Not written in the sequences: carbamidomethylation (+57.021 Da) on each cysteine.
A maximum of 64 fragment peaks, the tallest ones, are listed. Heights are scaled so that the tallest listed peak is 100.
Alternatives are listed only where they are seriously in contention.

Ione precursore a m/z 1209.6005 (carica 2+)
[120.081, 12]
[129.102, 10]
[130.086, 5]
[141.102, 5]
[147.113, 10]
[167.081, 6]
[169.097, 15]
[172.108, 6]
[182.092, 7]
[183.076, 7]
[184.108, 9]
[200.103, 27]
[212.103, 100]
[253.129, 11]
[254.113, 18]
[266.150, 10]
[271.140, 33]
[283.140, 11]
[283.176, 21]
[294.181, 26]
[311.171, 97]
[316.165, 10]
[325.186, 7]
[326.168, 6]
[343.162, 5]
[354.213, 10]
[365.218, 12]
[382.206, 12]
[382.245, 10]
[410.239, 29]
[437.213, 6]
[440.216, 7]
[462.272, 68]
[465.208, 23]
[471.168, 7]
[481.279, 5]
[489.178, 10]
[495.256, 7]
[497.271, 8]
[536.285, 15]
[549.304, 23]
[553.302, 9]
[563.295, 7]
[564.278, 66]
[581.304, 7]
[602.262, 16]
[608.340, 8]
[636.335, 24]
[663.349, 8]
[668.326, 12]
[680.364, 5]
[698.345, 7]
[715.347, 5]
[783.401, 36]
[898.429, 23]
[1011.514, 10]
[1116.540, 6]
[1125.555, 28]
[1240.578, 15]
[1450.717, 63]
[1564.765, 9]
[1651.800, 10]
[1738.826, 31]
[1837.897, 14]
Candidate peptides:
* QAAPNVVSSNPLDNLDFSSPAFK (99%)
Chemical formula: C107H164N28O36; Calculated mass: 2417.1863 Da; Mass error: +0.1 ppm; Explained intensity: 85%; Backbone bonds with an ion: 18 of 22; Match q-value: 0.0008; Order not fixed by the main ion series: Q1-A2, P4-V6, P11-L12
Peak assignments:
- y1, 147.113
- y2, 294.181
- y3, 365.218
- y4, 462.272
- y5, 549.304
- y6, 636.335
- y7, 783.401
- y8, 898.429
- y9, 1011.514
- y10, 1125.555
- y11, 1240.578
- y13, 1450.717
- y14, 1564.765
- y15, 1651.800
- y16, 1738.826
- y17, 1837.897
- b2, 200.103
- b3, 271.140
- b6, 581.304
- y1-H2O, 129.102
- y1-NH3, 130.086
- y12-H2O++, 668.326
- b2-H2O, 182.092
- b2-NH3, 183.076
- b3-H2O, 253.129
- b3-NH3, 254.113
- b5-NH3, 465.208
- b6-H2O, 563.295
- b6-NH3, 564.278
- b7-NH3, 663.349
- a2, 172.108
- int AP-CO, 141.102
- int AP, 169.097
- int PN-CO, 184.108
- int PN, 212.103
- int APN, 283.140
- int PNV, 311.171
- int PAF, 316.165
- int NPL, 325.186
- int LDN, 343.162
- int APNV, 382.206
- int PNVV, 410.239
- int NPLD, 440.216
- int PNVVS, 497.271
- immonium F, 120.081

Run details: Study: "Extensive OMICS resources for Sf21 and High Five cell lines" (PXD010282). Species listed for the study: Spodoptera frugiperda and Trichoplusia ni. Conditions of this sample: strain: Sf21; material: cells; extract: tryptic peptides, high pH reversed-phase prefractionated; method: MaxQuant Andromeda peak list, HCD FTMS. The peptides result from digestion with trypsin. Processing: isotope clusters collapsed and converted to charge 1; other peaks left as measured.